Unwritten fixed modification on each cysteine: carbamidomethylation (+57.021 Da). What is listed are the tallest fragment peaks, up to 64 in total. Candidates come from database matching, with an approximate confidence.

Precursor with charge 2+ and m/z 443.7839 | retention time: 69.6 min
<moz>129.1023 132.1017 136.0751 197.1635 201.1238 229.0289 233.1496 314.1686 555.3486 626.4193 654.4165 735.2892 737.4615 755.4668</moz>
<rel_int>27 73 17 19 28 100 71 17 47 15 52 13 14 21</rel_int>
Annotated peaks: 132.1017 -> y1 +L | 233.1496 -> y2 +T | 555.3486 -> b5 | 654.4165 -> b6 +V | 755.4668 -> b7 +T | 737.4615 -> b7-18 | 626.4193 -> a6 | 201.1238 -> int VT | 314.1686 -> int LAE
Interpretation: KLLAEVTL - 80%

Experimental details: Material from Homo sapiens was analysed. Recorded for this sample: material: frontal cortex; clinical group: Alzheimer's disease. Digestion: Lys-N. Data were collected with HCD fragmentation on Orbitrap Eclipse.